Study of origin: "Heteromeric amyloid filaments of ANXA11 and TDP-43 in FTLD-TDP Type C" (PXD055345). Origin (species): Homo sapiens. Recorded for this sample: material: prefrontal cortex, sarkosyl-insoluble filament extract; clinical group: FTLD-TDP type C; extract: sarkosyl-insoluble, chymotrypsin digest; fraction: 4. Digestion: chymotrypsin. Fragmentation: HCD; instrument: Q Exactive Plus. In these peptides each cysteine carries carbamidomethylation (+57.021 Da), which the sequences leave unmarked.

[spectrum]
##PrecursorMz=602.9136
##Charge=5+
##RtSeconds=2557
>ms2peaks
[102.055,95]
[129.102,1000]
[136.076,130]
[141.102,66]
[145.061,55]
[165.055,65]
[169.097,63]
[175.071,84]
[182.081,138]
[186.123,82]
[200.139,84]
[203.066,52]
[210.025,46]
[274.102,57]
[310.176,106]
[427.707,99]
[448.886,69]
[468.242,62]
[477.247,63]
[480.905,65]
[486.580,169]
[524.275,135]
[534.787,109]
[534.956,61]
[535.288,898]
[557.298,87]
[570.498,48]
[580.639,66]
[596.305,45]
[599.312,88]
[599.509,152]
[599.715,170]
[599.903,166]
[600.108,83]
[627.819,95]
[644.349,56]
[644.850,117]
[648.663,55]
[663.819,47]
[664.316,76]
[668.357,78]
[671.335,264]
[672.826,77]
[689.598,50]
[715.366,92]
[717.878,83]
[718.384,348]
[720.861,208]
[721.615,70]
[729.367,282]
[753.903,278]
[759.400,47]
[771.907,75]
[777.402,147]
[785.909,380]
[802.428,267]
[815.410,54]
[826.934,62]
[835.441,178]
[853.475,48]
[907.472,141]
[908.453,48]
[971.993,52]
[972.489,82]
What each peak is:
182.08  y1+
310.18  y2+
468.24  y4+
668.36  y6+
853.48  y8+
534.79  y11++
599.31  y12++
627.82  y13++
671.34  y14++
672.83  b11++
448.89  b11+++
729.37  b12++
486.58  b12+++
785.91  b13++
524.28  b13+++
835.44  b14++
557.30  b14+++
907.47  b16++
971.99  b17++
815.41  b23+++
663.82  b11-H2O++
664.32  b11-NH3++
826.93  b14-NH3++
599.51  prec-NH3^5
274.10  int(SGE)
102.06  immonium E
136.08  immonium Y
599.72  prec-NH3^5 M+1
972.49  b17++ M+1
Rank 1: KQMARDERNQSIIVSGESGAGKTVSAKY
Est. probability: 0.90
PTMs: none | Elemental formula: C125H212N40O44S | Precursor mass error: +0.5 ppm | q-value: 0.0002 | From protein: Unconventional myosin-Va (MYO5A, Q9Y4I1) | Species: Homo sapiens | Precursor neutral mass: 3009.532 Da | Residues whose order the peaks leave open: K1-S11, S18-A20, G21-K22, S25-A26